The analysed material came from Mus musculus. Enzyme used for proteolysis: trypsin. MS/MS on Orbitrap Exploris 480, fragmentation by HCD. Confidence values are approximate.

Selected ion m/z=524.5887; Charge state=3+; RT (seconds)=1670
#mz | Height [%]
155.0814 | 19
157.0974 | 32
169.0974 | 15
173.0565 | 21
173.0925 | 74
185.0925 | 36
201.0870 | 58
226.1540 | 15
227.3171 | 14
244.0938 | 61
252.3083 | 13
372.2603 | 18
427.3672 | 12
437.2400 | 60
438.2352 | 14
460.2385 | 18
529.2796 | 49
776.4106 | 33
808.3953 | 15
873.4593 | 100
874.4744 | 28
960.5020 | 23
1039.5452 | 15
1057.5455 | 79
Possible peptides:
1. AEDGAAPSPSSETPKK, high, 90%
PTMs: none | Molecular formula: C65H106N18O27 | Error: -2.0 ppm | Matched intensity: 84% | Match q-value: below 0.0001 | Neutral mass: 1570.744 Da
Ions assigned:
* 157.0974 = int PS-CO
* 169.0974 = int AP
* 173.0565 = int DG
* 173.0925 = a2
* 185.0925 = int PS
* 201.0870 = b2
* 226.1540 = int PK
* 244.0938 = int DGA
* 372.2603 = y3
* 437.2400 = y8^2
* 529.2796 = y10^2
* 776.4106 = y7
* 873.4593 = y8
* 960.5020 = y9
* 1039.5452 = y10-H2O
* 1057.5455 = y10